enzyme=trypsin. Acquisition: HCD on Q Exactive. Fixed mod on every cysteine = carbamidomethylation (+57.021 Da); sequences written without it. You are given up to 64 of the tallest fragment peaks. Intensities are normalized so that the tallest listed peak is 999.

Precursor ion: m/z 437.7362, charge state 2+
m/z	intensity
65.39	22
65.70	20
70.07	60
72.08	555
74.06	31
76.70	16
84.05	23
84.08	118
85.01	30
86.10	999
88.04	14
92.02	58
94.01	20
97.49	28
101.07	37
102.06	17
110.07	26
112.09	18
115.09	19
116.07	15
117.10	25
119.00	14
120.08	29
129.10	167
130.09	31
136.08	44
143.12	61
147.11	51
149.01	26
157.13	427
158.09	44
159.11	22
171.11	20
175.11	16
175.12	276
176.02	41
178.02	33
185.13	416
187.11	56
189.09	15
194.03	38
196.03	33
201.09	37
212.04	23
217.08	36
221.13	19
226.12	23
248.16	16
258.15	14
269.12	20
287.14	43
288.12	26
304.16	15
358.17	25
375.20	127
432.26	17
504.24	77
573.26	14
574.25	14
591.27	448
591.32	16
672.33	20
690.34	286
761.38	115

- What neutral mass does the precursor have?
  (m/z − 1.00728) × 2 = 873.458 Da.

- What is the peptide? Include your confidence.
  #1 LAVSEAER	99%

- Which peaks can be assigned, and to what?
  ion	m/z
imm. V	72.08
imm. E-H2O	84.05
imm. L/I	86.10
imm. E	102.06
imm. R-NH3	112.09
internal-AV-CO	143.12
a2	157.13
y1-NH3	158.09
internal-VS-CO	159.11
internal-AV	171.11
y1	175.12
b2	185.13
internal-VS	187.11
internal-SE-CO	189.09
internal-EA	201.09
internal-SE	217.08
internal-AVS	258.15
y2-NH3	287.14
internal-SEA	288.12
y2	304.16
y3-NH3	358.17
y3	375.20
y4	504.24
y5-H2O	573.26
y5-NH3	574.25
y5	591.27
y6-H2O	672.33
y6	690.34
y7	761.38